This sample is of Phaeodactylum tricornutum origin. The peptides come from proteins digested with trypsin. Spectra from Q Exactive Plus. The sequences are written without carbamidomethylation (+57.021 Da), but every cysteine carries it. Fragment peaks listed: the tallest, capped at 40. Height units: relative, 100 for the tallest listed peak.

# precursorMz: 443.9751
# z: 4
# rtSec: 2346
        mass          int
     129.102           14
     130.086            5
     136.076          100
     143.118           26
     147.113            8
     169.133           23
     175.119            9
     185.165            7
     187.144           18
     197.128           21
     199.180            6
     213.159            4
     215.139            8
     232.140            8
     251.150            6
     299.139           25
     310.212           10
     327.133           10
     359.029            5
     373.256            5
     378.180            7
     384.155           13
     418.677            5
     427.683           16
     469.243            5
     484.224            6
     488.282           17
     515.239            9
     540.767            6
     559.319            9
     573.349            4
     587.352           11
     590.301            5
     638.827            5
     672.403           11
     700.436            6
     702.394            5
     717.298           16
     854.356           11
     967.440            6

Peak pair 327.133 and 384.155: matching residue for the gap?
With a residue mass of 57.021, glycine (G) matches the gap of 57.022.

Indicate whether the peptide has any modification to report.
No reportable modification.

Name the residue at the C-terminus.
Lysine (K)

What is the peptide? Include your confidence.
- YYGIPVILHSDHCAK (confidence 99%)

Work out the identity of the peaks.
- imm. Y, 136.076
- a2, 299.139
- int PV-CO, 169.133
- int PV, 197.128
- y6, 717.298
- y7 2+, 427.683
- y1-H2O, 129.102
- b3, 384.155
- y7, 854.356
- int IPV, 310.212
- b2, 327.133
- y4, 515.239
- y1, 147.113
- y3, 378.180
- int VI-CO, 185.165
- y9 2+, 540.767
- y8, 967.440
- int LH, 251.150
- y8 2+, 484.224
- y1-NH3, 130.086
- y11 2+, 638.827
- y7-H2O 2+, 418.677
- y10 2+, 590.301
- int VI, 213.159

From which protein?
fructose-bisphosphate aldolase (Fba3, B7G4R3), residues 97 to 111.

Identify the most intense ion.
m/z 136.076 corresponds to imm. Y, i.e. the immonium ion of tyrosine.